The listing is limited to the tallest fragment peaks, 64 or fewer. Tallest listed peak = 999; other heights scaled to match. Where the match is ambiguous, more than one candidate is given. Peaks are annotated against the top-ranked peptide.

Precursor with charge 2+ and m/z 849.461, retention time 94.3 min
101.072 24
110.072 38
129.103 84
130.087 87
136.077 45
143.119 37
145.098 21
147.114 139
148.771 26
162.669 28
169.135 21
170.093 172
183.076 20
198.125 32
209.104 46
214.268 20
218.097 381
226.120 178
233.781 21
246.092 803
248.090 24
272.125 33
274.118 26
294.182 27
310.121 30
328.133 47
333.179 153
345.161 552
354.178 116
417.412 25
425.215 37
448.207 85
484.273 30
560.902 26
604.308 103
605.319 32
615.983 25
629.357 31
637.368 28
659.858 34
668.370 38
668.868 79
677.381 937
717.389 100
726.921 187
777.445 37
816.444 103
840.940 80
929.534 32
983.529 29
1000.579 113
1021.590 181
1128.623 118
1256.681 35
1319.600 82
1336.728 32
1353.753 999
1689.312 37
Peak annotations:
y1+ +K: 147.114
y3+ +GE: 333.179
y4+ +N(deam): 448.207
y5+ +R: 604.308
y6+ +I: 717.389
y7+ +V: 816.444
y8+ +L: 929.534
y9+ +A: 1000.579
y10+ +Q: 1128.623
y11+ +Q: 1256.681
y12+ +P: 1353.753
y12++: 677.381
y13++ +V: 726.921
b2+ +NM: 246.092
b3+ +V: 345.161
y1-H2O+: 129.103
y1-NH3+: 130.087
y12-NH3+: 1336.728
y12-H2O++: 668.370
y12-NH3++: 668.868
b3-NH3+: 328.133
a2+: 218.097
p-NH3++: 840.940
PQ-CO internal: 198.125
PQ internal: 226.120
PQQ internal: 354.178
PQQA internal: 425.215
PQQALV internal: 637.368
imm. Q: 101.072
Possible sequences:
- NMVPQQALVIRN(deam)GEK (confident)
Modifications: deamidation on N12; Calculated monoisotopic mass: 1696.8930 Da; Backbone bonds with an ion: 12 of 14; Protein match: Sodium/potassium-transporting ATPase subunit alpha-1 (ATP1A1, P05023); Protein positions: 163-177

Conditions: Sampled organism(s): Homo sapiens. Sample conditions: method: Q Exactive, LC-MS/MS. The enzyme used for digestion was trypsin. Which fragmentation method? HCD.